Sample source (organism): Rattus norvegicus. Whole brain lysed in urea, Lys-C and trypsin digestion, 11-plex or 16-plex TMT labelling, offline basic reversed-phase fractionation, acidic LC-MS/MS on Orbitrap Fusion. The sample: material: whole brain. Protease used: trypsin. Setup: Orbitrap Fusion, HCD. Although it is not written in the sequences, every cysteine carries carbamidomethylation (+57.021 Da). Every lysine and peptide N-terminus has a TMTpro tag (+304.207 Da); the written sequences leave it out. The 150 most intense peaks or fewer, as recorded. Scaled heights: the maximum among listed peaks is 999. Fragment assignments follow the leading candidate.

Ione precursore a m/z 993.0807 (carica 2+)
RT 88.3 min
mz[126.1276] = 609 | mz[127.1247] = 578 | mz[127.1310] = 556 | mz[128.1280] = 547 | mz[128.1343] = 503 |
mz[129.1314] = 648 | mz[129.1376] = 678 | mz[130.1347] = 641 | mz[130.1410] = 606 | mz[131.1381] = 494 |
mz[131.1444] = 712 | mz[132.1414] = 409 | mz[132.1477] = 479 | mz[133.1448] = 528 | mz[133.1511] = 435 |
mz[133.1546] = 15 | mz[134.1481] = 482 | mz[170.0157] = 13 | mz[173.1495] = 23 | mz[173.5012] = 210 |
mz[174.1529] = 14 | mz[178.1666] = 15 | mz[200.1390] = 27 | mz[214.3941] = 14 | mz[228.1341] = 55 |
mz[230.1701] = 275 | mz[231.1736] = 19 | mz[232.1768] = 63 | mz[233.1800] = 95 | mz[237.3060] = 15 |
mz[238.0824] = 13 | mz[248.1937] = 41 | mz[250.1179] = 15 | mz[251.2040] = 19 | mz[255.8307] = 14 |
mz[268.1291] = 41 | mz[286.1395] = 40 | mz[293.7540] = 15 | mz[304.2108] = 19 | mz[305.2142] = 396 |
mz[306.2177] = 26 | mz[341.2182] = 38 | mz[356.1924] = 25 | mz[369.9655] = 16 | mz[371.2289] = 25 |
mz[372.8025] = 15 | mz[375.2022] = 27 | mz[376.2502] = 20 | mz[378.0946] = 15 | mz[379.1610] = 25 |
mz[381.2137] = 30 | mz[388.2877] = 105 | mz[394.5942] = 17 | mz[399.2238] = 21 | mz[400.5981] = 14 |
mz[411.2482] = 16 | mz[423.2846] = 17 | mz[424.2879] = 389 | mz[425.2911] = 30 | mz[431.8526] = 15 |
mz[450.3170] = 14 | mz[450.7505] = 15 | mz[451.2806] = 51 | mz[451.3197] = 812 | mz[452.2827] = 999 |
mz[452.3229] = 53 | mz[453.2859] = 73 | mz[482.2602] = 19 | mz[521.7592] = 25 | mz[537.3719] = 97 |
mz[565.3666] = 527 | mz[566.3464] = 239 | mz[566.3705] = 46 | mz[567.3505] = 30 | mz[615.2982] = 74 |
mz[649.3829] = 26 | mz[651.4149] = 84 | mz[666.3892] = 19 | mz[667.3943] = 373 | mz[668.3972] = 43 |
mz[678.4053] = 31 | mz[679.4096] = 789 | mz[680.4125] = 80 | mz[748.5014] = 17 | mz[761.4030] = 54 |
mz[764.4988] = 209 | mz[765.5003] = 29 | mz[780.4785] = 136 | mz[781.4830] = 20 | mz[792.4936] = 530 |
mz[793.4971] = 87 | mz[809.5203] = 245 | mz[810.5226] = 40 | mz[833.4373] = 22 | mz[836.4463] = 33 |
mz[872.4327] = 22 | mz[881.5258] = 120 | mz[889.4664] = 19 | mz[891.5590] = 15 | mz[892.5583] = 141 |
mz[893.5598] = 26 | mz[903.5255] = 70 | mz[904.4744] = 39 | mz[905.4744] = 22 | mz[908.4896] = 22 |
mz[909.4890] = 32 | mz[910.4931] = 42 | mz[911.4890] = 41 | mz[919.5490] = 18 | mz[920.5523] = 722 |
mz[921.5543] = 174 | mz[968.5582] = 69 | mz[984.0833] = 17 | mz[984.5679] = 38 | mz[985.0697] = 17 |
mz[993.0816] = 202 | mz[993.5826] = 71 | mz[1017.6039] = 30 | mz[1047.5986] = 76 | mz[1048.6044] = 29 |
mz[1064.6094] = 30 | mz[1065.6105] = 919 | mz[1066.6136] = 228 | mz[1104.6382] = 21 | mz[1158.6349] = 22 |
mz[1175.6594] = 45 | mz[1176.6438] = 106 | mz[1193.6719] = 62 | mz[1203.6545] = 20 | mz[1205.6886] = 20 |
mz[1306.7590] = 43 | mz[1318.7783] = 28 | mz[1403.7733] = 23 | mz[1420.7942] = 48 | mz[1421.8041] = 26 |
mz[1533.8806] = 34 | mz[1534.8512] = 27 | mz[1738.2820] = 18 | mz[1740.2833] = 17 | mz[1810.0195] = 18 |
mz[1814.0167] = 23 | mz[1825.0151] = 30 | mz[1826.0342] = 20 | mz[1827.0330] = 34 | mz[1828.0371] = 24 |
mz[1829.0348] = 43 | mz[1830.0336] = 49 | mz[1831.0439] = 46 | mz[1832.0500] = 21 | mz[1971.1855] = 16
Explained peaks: 126.1276 tag reporter; 127.1247 tag reporter; 127.1310 tag reporter; 128.1280 tag reporter; 128.1343 tag reporter; 129.1314 tag reporter; 129.1376 tag reporter; 130.1347 tag reporter; 130.1410 tag reporter; 131.1381 tag reporter; 131.1444 tag reporter; 132.1414 tag reporter; 132.1477 tag reporter; 133.1448 tag reporter; 133.1511 tag reporter; 133.1546 tag reporter; 134.1481 tag reporter; 200.1390 int(IN-28); 228.1341 int(IN); 268.1291 int(PST-18); 286.1395 int(PST); 305.2142 intact tag; 306.2177 intact tag M+1; 341.2182 int(INL); 356.1924 int(NLQ); 399.2238 int(PSTL); 424.2879 a1; 425.2911 a1 M+1; 451.3197 y1; 452.2827 b1; 452.3229 y1 M+1; 453.2859 b1 M+1; 537.3719 a2; 565.3666 b2; 566.3464 y2; 566.3705 b2 M+1; 567.3505 y2 M+1; 615.2982 int(PSTLTD); 649.3829 y3-18; 651.4149 a3; 667.3943 y3; 668.3972 y3 M+1; 679.4096 b3; 680.4125 b3 M+1; 764.4988 a4; 765.5003 a4 M+1; 780.4785 y4; 781.4830 y4 M+1; 792.4936 b4; 793.4971 b4 M+1; 881.5258 y5; 892.5583 a5; 893.5598 a5 M+1; 903.5255 b5-17; 920.5523 b5; 921.5543 b5 M+1; 968.5582 y6; 984.0833 prec-18^2; 984.5679 prec-17^2; 985.0697 prec-17^2 M+1; 993.0816 prec^2; 993.5826 prec^2 M+1; 1017.6039 b6; 1047.5986 y7-18; 1048.6044 y7-18 M+1; 1065.6105 y7; 1066.6136 y7 M+1; 1104.6382 b7; 1175.6594 y8-18; 1176.6438 y8-17; 1193.6719 y8; 1205.6886 b8; 1306.7590 y9; 1318.7783 b9; 1403.7733 y10-17; 1420.7942 y10; 1421.8041 y10 M+1; 1533.8806 y11; 1534.8512 b11
Potential peptides:
1. FINLQPSTLTDK: very strong
Mods: only the fixed ones | Molecular formula: C78[13C]14H151N17[15N]4O26 | Mass error: -1.1 ppm | Matched intensity: 88% | Cleavages seen: 11 of 11 | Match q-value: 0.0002 | Organism: Rattus norvegicus | Precursor neutral mass: 1984.147 Da | Order taken from the database: none